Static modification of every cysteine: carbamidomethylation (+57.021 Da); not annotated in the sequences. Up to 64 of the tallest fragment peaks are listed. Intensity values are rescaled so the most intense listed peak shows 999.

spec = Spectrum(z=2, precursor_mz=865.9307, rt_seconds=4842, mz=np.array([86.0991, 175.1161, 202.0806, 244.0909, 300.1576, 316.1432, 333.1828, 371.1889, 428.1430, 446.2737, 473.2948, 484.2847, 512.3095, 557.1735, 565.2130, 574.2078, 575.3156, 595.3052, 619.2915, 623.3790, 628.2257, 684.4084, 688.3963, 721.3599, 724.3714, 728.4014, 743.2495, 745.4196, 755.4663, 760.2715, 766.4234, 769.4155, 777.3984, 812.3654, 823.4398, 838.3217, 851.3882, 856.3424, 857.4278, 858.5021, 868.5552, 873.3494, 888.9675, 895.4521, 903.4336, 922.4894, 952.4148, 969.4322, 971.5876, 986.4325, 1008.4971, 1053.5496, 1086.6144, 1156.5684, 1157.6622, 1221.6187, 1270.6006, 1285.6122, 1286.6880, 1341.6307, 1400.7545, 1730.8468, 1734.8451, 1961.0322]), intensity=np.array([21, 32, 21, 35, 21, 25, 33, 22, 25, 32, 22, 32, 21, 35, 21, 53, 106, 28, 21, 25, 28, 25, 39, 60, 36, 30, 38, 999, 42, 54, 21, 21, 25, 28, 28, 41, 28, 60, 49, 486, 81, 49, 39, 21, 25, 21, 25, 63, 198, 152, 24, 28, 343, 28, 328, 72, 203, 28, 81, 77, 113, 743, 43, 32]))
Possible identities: {"SNENEADLIGLELSAR": "99%"}
Calculated monoisotopic mass: 1729.8483 Da
Mass error: -0.8 ppm
Order taken from the database: S1-N2, S14-A15
Marked peaks: 86.0991 imm L/I, 175.1161 y1, 202.0806 b2, 244.0909 int NE, 333.1828 y3, 428.1430 b4-NH3, 446.2737 y4, 557.1735 b5-NH3, 574.2078 b5, 575.3156 y5, 628.2257 b6-NH3, 688.3963 y6, 728.4014 y7-NH3, 743.2495 b7-NH3, 745.4196 y7, 760.2715 b7, 856.3424 b8-NH3, 857.4278 precursor-NH3++, 858.5021 y8, 873.3494 b8, 969.4322 b9-NH3, 971.5876 y9, 986.4325 b9, 1086.6144 y10, 1156.5684 b11, 1157.6622 y11, 1285.6122 b12, 1286.6880 y12, 1400.7545 y13, 1730.8468 precursor

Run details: Sample: Pseudomonas fluorescens. Recorded for this sample: material: cells; medium: BHI broth; time: 24 h growth; extract: whole-cell lysate, tryptic digest. The proteins had been digested by trypsin. MS/MS acquired on TripleTOF 6600.